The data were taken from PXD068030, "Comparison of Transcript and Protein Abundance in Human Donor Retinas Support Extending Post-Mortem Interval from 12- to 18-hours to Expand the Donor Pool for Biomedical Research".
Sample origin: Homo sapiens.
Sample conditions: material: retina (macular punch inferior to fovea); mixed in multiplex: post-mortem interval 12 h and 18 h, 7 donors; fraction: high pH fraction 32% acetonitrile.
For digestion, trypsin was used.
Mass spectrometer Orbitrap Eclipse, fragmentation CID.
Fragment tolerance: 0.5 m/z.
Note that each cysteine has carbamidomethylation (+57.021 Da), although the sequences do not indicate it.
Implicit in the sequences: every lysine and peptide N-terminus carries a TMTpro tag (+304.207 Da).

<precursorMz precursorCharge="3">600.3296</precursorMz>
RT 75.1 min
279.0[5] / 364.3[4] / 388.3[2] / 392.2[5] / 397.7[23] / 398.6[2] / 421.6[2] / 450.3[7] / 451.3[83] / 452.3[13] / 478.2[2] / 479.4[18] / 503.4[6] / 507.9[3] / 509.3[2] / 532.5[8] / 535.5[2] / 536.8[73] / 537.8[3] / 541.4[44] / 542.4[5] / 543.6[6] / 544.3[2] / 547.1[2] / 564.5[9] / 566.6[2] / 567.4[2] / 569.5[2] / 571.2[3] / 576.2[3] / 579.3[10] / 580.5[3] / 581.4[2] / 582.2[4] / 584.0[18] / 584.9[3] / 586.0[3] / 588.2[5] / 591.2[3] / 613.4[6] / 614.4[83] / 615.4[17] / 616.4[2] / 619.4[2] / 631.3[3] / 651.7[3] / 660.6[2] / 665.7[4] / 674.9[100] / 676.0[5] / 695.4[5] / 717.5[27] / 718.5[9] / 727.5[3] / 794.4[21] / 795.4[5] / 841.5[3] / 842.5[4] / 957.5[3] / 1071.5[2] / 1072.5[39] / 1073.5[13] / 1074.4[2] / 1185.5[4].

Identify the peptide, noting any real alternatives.
VCMVYDLYK (high)

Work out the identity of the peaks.
b4²⁺ = 397.7; y1 = 451.3; y1 isotope = 452.3; b5²⁺ = 479.4; y5²⁺ = 503.4; b6²⁺ = 536.8; b2 = 564.5; y2 = 614.4; y2 isotope = 615.4; b8²⁺ = 674.9; b3 = 695.4; y3 = 727.5; b4 = 794.4; b4 isotope = 795.4; y4 = 842.5; b5 = 957.5; b6 = 1072.5; b6 isotope = 1073.5; b7 = 1185.5

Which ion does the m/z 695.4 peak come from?
That peak, m/z 695.4, is b3: the first 3 residues (VCM), charge 1+.